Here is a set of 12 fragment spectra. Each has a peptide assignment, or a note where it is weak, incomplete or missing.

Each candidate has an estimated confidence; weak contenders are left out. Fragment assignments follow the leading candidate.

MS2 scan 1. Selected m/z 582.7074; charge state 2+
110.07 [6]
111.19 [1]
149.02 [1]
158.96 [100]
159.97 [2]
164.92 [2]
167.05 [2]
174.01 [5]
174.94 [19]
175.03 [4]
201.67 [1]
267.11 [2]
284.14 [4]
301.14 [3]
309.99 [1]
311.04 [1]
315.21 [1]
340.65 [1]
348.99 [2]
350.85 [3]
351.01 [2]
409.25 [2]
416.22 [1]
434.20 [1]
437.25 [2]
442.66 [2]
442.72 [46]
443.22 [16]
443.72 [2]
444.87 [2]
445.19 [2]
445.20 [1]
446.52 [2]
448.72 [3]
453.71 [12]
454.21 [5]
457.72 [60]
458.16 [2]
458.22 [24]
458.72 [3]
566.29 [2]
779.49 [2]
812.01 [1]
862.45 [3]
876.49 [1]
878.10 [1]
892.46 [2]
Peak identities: no assignments
Hits: unknown

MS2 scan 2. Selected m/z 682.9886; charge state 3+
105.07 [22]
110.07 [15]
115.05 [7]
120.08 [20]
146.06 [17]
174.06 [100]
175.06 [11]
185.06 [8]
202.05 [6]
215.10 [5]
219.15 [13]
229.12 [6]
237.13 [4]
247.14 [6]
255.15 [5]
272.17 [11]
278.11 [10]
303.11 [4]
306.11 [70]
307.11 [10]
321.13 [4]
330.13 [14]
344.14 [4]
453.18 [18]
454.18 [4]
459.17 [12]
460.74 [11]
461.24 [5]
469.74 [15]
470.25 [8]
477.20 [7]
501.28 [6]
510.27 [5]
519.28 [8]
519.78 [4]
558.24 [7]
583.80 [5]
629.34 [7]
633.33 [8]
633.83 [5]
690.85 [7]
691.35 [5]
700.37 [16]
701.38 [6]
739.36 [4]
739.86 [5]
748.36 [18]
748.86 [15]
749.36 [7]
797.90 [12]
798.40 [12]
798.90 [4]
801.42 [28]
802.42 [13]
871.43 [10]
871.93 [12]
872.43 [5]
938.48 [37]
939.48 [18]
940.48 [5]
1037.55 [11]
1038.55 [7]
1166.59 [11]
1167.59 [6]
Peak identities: no assignments
Hits: not identified

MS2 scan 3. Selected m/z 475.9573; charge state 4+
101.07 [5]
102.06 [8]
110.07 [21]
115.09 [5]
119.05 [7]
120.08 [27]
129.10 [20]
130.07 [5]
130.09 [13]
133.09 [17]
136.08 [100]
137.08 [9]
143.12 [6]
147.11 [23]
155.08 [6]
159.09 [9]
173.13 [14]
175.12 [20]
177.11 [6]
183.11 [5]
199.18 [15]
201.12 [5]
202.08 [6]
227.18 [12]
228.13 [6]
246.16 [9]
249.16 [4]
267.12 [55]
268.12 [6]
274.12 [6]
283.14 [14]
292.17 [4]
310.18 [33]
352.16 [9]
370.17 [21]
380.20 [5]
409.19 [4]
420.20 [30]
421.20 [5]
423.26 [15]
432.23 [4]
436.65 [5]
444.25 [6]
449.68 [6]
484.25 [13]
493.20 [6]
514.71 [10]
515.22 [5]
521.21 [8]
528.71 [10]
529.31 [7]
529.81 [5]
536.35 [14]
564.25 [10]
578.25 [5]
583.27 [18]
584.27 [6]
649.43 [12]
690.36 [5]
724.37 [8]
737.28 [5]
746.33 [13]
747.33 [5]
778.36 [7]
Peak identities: 129.10 = y1-H2O, 136.08 = immonium Y, 147.11 = y1, 159.09 = a2, 521.21 = y8^2+, 528.71 = b10-H3PO4^2+ or y9-H3PO4^2+, 536.35 = y4, 564.25 = y10-H3PO4^2+, 578.25 = b5, 649.43 = y5, 746.33 = y6 or b7
Hits: {"ADYVEPALNT(ph)PLNC(cam)DK with an M+1 precursor": "80%", "ADYVEPALN(deam)T(ph)PLNC(cam)DK": "15%"}

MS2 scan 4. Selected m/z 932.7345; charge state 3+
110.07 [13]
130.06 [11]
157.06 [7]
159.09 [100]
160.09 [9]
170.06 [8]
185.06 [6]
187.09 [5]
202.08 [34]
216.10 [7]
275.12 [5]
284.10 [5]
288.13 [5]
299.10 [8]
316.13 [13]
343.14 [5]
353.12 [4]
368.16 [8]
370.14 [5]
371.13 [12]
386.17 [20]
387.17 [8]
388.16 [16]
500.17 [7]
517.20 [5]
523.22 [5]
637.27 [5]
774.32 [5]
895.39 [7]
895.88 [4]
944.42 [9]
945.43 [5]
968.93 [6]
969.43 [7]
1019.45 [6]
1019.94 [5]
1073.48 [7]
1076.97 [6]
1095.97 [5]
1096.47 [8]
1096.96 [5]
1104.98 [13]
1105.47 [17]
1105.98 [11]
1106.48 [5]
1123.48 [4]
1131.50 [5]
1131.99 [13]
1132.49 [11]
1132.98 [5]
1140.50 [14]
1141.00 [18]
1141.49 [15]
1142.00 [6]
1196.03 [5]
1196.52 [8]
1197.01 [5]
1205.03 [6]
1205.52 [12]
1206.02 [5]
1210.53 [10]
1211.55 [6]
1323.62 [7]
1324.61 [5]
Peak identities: no assignments
Hits: no peptide assigned

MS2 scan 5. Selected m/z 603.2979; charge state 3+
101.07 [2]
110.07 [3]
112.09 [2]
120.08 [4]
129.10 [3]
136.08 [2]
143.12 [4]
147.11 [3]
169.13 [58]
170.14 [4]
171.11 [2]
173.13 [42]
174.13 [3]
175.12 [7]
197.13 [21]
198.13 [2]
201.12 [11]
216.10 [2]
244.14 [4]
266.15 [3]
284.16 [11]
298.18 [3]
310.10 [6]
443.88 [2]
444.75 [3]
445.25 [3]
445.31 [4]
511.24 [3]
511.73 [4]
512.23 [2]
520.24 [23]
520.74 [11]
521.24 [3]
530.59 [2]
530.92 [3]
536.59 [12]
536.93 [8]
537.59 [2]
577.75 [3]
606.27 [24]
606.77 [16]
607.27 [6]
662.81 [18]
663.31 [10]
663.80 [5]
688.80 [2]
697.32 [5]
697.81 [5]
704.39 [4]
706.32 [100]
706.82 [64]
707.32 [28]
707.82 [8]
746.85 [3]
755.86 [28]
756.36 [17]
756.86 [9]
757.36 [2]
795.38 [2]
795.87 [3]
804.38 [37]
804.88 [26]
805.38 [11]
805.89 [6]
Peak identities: no assignments
Hits: unknown

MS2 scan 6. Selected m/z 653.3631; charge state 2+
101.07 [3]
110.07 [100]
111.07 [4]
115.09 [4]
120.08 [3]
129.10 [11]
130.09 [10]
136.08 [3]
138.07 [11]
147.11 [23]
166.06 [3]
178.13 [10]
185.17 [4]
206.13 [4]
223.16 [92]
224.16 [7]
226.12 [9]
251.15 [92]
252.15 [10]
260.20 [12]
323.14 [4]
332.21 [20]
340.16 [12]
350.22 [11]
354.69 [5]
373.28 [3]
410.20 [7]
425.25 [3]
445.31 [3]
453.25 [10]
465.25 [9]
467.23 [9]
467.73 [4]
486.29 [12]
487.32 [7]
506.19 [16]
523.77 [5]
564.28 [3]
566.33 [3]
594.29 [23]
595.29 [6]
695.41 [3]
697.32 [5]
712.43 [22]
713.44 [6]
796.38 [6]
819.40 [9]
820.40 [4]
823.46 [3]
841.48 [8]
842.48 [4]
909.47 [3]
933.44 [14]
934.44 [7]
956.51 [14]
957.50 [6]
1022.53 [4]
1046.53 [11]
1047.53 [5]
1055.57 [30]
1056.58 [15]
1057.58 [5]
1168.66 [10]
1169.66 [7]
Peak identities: no assignments
Hits: unassigned

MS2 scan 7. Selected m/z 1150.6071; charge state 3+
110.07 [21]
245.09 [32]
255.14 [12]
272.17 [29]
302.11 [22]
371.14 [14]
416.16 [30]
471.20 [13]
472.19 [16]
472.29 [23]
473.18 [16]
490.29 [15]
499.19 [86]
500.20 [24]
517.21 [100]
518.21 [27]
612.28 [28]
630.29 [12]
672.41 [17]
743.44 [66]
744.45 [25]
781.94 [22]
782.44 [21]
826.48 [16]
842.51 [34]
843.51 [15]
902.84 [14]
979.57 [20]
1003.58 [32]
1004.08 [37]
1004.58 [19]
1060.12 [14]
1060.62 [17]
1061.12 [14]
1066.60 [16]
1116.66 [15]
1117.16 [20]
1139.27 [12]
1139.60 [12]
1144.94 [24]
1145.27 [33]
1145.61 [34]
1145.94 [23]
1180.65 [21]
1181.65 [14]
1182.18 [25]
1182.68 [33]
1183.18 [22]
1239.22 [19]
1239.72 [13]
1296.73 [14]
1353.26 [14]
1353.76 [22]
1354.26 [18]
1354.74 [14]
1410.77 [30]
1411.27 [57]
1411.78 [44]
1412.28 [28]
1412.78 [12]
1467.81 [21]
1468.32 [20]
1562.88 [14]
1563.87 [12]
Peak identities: no assignments
Hits: none found

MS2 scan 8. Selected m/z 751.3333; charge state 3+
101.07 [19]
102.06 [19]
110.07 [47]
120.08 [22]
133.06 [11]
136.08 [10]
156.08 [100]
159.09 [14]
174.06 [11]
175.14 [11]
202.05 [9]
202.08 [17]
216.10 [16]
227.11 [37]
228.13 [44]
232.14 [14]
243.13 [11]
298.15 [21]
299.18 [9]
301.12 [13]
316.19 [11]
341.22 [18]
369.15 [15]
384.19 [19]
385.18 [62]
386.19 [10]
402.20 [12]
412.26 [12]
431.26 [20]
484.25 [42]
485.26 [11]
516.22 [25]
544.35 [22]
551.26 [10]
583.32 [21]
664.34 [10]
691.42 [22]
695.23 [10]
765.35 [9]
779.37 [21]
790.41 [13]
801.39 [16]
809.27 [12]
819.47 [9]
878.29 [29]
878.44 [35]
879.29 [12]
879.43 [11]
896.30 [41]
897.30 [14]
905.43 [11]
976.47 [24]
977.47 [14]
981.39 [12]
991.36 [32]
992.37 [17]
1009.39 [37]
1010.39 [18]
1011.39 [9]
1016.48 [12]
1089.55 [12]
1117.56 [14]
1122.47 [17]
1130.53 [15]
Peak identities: no assignments
Hits: not identified

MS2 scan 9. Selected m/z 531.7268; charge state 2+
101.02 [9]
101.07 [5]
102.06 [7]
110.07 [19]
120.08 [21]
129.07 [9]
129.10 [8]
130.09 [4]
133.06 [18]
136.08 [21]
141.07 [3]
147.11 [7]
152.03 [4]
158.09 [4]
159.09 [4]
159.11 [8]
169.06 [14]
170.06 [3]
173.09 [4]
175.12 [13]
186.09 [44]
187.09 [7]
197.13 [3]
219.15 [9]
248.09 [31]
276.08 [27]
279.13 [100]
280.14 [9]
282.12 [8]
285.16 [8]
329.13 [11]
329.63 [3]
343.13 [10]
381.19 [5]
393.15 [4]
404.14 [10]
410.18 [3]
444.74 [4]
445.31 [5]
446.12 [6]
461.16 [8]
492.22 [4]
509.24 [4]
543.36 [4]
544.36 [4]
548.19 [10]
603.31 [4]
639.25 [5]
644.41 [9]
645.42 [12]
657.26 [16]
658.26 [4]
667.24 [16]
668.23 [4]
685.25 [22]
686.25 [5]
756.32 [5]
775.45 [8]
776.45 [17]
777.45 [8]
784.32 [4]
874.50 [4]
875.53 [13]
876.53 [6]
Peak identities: no assignments
Hits: unassigned

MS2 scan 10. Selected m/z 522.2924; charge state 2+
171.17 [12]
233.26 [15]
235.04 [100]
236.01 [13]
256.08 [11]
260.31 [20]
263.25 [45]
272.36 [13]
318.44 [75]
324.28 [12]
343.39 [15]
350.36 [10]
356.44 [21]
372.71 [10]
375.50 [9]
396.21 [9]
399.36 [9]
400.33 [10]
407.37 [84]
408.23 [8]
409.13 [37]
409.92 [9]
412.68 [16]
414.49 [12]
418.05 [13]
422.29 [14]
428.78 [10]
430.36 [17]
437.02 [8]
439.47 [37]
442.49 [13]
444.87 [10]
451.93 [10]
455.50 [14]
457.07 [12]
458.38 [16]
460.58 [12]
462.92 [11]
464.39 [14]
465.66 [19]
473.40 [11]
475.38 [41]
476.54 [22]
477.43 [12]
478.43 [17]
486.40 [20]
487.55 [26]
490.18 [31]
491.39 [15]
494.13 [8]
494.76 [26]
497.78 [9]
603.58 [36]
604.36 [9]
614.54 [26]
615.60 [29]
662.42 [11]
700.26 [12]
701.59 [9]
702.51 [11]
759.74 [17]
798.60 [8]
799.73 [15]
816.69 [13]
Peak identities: 260.31 = y2, 324.28 = b3-H2O, 407.37 = y3, 408.23 = y3 13C, 409.13 = y6^2+, 490.18 = y4-H3PO4, 603.58 = y5-H3PO4, 798.60 = b7-H3PO4
Hits: {"LLDLT(ph)FLK with an M+1 precursor": "99%"}

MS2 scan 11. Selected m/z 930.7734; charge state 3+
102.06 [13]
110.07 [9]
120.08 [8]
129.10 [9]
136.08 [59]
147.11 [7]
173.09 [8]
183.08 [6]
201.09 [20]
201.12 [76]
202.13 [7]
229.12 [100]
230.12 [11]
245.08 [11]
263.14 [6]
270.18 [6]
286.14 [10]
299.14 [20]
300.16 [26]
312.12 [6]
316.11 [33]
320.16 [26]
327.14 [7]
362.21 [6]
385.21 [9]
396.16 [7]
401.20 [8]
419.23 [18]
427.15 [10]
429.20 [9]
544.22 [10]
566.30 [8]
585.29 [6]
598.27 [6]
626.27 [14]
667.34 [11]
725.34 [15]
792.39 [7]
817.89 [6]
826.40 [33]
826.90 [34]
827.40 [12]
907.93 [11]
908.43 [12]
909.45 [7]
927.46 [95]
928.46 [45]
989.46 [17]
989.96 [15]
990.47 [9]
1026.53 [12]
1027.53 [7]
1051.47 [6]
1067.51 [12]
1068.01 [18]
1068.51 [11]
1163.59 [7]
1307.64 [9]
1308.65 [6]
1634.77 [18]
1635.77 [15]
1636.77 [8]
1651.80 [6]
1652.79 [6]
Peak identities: no assignments
Hits: no peptide assigned

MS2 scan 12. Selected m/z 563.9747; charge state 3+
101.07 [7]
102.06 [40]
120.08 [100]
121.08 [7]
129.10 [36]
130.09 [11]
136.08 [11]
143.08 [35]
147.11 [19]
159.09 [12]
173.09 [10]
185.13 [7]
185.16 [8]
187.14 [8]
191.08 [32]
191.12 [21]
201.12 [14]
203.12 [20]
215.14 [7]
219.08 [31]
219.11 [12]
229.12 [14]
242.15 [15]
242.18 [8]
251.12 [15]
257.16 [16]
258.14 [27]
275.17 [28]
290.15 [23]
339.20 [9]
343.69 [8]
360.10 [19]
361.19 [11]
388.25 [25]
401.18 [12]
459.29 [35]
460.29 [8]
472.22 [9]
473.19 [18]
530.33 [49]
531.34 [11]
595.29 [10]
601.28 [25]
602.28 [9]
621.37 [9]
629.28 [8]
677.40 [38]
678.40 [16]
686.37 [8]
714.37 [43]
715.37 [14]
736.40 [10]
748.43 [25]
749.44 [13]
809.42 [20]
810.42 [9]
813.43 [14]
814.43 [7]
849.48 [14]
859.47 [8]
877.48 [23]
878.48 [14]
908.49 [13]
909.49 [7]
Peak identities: no assignments
Hits: no confident match

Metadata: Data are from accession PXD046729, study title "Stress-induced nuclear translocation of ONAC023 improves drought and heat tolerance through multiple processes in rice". Species sampled: Oryza sativa. Spectra were acquired on LTQ Orbitrap Velos. Low-resolution MS/MS; allow 0.5 m/z on fragment masses.